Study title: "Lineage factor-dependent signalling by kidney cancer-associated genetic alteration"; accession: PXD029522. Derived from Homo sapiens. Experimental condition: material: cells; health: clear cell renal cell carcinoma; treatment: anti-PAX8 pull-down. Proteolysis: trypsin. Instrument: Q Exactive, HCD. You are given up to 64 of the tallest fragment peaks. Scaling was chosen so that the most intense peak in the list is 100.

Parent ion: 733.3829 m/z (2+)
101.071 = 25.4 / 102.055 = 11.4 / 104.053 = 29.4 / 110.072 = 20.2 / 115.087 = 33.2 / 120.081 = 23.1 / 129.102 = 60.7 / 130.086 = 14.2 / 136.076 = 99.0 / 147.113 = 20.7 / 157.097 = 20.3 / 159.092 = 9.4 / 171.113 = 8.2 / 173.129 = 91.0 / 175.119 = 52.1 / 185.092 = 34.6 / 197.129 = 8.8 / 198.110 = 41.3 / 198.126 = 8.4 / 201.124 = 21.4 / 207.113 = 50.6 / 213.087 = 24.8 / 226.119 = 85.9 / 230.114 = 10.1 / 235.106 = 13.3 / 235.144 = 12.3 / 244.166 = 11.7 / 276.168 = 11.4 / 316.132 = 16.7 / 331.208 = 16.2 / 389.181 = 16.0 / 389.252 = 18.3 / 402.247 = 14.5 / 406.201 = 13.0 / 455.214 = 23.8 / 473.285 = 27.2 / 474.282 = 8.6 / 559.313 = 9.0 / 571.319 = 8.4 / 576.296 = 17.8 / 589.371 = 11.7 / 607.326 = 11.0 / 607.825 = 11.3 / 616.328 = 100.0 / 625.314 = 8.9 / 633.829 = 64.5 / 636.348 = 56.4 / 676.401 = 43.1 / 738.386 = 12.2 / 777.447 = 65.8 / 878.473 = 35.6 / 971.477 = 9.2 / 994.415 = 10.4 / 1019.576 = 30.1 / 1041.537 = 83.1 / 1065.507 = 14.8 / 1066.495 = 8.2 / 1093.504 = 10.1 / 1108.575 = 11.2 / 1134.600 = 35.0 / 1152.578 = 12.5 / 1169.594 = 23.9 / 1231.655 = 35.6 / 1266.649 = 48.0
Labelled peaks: y1 at 175.119 | y2 at 276.168 | y3 at 389.252 | y5 at 589.371 | y6 at 676.401 | y7 at 777.447 | y8 at 1019.576 | y9 at 1134.600 | y10 at 1231.655 | y10(2+) at 616.328 | b2 at 235.106 | y10-H2O(2+) at 607.326 | a2 at 207.113 | int(PDK[+114.0317]) at 455.214 | Y immonium at 136.076 | y10-H2O(2+) isotope at 607.825
Candidates, best first: {"YAPDK[+114.0317]TSTVLTR": "90%"}
Elemental formula: C64H104N16O23
Calculated mass: 1464.7460 Da
Mass error: +3.6 ppm
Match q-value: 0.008